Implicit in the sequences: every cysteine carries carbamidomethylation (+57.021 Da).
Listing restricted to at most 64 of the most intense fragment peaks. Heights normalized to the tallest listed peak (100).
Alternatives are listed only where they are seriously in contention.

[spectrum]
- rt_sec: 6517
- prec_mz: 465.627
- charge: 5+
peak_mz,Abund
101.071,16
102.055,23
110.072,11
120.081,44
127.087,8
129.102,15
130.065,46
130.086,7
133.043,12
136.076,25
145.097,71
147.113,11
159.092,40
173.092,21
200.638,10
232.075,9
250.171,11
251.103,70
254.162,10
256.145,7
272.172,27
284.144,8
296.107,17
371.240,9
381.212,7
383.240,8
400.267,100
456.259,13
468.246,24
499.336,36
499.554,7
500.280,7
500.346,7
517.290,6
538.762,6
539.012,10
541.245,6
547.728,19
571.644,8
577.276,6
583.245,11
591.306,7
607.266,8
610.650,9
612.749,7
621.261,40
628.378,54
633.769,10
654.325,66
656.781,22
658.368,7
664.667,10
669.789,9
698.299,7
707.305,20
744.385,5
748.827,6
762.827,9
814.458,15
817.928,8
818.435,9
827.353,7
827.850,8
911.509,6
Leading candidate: TACYGHFGRSEFPWEVPRK (confidence 99%)
Molecular formula: C106H150N30O28S
Explained intensity: 54%
Bonds covered: 12 of 18
From protein: S-adenosylmethionine synthase isoform type-1 (MAT1A, Q00266)
Residues: 374-392
Precursor neutral mass: 2323.099 Da
Fragment ions: y1 (147.11) | y3 (400.27) | y3²⁺ (200.64) | y4 (499.34) | y4²⁺ (250.17) | y5 (628.38) | y6 (814.46) | y7 (911.51) | y7²⁺ (456.26) | y12²⁺ (744.39) | y13²⁺ (817.93) | y14³⁺ (591.31) | y16³⁺ (664.67) | b2 (173.09) | b11²⁺ (633.77) | b12²⁺ (707.31) | y1-H2O (129.10) | y1-NH3 (130.09) | y3-NH3 (383.24) | b12-H2O²⁺ (698.30) | a2 (145.10) | int AC (232.08) | int PR (254.16) | imm. E (102.06) | imm. H (110.07) | imm. F (120.08) | imm. C(cam) (133.04) | imm. Y (136.08) | imm. W (159.09) | y13²⁺ M+1 (818.44)

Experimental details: The sample originates from Homo sapiens. Sample conditions: method: Q Exactive, LC-MS/MS. Protein digestion was performed with trypsin. Fragment ions were generated by HCD.